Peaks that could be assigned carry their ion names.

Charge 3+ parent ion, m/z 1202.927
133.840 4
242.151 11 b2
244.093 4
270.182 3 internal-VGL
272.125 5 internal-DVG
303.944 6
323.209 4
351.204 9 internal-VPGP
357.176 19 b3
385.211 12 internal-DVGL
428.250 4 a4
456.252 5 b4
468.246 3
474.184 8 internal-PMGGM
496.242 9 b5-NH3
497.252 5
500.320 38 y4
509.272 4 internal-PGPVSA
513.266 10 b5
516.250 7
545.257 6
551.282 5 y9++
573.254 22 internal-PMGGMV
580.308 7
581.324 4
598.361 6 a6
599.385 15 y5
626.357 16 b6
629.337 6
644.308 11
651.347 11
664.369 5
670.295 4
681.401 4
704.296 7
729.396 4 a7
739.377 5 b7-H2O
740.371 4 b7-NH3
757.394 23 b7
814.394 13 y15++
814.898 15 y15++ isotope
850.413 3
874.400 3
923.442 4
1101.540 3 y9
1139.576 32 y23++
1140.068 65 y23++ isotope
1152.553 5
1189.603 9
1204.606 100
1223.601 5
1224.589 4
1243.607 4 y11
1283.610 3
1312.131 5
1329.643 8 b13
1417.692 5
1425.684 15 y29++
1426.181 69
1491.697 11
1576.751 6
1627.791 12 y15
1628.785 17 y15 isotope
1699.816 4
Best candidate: IQDVGLMPMGGMVPGPVSAAAPASEAAEEEDVPKQK (confidence 90%)
Modifications: none | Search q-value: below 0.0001 | From protein: Large ribosomal subunit protein bL12m (Mrpl12, Q9DB15) | Species: Mus musculus | Stretches of unproven order: I1-Q2, P8-V13, P14-A21, P22-E25, E28-D31, P33-K36

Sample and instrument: The origin of the sample is Mus musculus. Conditions of this sample: genotype: wild type; health: healthy. The protein sample was treated with trypsin for digestion. Instrument used: Q Exactive HF-X. Fragmentation used: HCD.